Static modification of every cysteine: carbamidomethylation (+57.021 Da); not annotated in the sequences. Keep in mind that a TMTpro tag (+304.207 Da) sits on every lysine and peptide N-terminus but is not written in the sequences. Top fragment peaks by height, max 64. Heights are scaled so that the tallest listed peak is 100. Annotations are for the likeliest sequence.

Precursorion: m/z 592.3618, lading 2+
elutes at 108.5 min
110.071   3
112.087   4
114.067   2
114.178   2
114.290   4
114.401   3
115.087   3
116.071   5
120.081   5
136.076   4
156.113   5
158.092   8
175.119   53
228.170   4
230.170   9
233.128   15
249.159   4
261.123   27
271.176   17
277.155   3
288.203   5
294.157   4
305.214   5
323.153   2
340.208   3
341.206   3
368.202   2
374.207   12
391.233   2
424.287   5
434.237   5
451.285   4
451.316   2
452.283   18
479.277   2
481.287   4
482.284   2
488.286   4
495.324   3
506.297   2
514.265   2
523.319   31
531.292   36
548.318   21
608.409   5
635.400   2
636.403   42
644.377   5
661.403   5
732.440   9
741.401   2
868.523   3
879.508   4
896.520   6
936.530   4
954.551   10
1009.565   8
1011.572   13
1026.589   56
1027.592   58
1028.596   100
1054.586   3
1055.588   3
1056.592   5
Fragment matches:
175.119: y1
288.203: y2
548.318: y4
661.403: y5
732.440: y6
452.283: b1
523.319: b2
636.403: b3
896.520: b5
158.092: y1-NH3
271.176: y2-NH3
434.237: y3-NH3
531.292: y4-NH3
644.377: y5-NH3
424.287: a1
495.324: a2
608.409: a3
868.523: a5
233.128: int PY-CO
249.159: int YI-CO
261.123: int PY
277.155: int YI
374.207: int LPY
112.087: Imm-R-NH3
120.081: Imm-F
136.076: Imm-Y
305.214: cleaved tag
Sequence: FALPYIR, 95%
Modified residues: only the fixed ones
Formula: C52[13C]7H91N11[15N]2O12
Calculated monoisotopic mass: 1182.7086 Da
Matched intensity: 51%
Bond coverage: 5 of 6
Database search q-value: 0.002
Protein match: Uroporphyrinogen decarboxylase (UROD, P06132)
Residues: 232-238
Protein's organism: Homo sapiens

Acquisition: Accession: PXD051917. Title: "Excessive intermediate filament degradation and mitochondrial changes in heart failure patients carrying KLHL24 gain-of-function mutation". The biological source of the sample is Homo sapiens. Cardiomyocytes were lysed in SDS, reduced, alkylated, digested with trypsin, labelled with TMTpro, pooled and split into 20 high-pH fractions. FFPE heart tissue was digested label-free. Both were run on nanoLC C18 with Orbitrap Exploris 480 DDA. Enzyme: trypsin. Instrument = Orbitrap Exploris 480; fragmentation = HCD.